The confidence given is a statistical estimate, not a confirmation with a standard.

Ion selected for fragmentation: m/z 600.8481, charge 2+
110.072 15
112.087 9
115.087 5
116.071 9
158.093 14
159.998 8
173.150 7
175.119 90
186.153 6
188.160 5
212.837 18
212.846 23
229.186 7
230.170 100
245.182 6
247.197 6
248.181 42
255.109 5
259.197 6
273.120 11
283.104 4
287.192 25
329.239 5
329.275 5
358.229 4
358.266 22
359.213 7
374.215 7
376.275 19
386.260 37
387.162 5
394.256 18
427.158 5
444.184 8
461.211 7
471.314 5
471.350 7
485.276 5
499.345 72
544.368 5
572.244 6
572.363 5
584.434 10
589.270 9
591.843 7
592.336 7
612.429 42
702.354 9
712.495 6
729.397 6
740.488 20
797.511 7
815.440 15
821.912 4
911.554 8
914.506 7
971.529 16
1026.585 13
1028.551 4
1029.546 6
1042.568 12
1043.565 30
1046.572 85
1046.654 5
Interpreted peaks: [(175.119, "y1 +R"), (461.211, "y4 +GND"), (589.270, "y5 +Q"), (702.354, "y6 +I"), (815.440, "y7 +L"), (914.506, "y8 +V"), (287.192, "b1 +(+229.16)-G"), (386.260, "b2 +V"), (499.345, "b3 +L"), (612.429, "b4 +I"), (740.488, "b5 +Q"), (797.511, "b6 +G"), (911.554, "b7 +N"), (1026.585, "b8 +D"), (158.093, "y1-NH3"), (273.120, "y2-NH3"), (387.162, "y3-NH3"), (444.184, "y4-NH3"), (572.244, "y5-NH3"), (259.197, "a1"), (358.266, "a2"), (471.350, "a3"), (584.434, "a4"), (712.495, "a5"), (591.843, "parent-H2O++"), (592.336, "parent-NH3++"), (112.087, "imm(R-NH3)"), (230.170, "whole tag")]
Call: (+229.16)-GVLIQGNDR
ID confidence: 99%
Alternatives: none
Precursor mass error: -0.7 ppm | Share of listed intensity explained: 58% | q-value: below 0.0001 | Protein: Elongation factor G (fusA, Q31PV4) | Protein's organism: Synechococcus elongatus | Observed mass: 1199.682 Da | Residues whose order the peaks leave open: none

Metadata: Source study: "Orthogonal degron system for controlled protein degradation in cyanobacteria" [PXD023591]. Organism of origin: Synechococcus elongatus PCC 7942 = FACHB-805. Experimental condition: strain: PCC 7942; method: TMT labelling, nanoLC-MS/MS Q Exactive HF-X, HCD DDA; mixed conditions: uninduced, 2 h induced, 4 h induced degron system (3 replicates each). Enzyme used for proteolysis: trypsin.